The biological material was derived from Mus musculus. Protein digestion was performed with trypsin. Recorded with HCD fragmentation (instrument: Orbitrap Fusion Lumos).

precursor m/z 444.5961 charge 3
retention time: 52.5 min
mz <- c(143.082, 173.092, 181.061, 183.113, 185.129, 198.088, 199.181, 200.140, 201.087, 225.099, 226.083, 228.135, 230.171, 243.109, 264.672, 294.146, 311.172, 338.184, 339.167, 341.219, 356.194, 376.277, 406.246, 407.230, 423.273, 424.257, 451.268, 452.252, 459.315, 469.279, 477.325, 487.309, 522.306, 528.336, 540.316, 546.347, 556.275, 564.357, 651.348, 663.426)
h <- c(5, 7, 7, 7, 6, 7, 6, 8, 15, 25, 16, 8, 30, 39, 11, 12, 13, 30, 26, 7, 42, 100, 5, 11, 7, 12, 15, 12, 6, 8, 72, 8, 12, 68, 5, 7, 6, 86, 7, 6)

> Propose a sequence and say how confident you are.
QNLIAEVSTK(+229.16)
Confidence: 0.99
Other contenders: none

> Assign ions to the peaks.
173.092 [AE-CO internal], 185.129 [IA internal], 200.140 [NL-CO internal], 201.087 [AE internal], 225.099 [b2-H2O], 226.083 [b2-NH3], 228.135 [NL internal], 230.171 [cleaved tag], 243.109 [b2], 338.184 [b3-H2O], 339.167 [b3-NH3], 341.219 [NLI internal], 356.194 [b3], 376.277 [y1], 451.268 [b4-H2O], 452.252 [b4-NH3], 459.315 [y2-H2O], 469.279 [b4], 477.325 [y2], 522.306 [b5-H2O], 540.316 [b5], 546.347 [y3-H2O], 564.357 [y3], 651.348 [b6-H2O], 663.426 [y4]

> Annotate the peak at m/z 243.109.
mz=243.109; ion=b2; description=the first 2 residues (QN), charge 1+

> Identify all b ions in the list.
b2, b3, b4 and b5.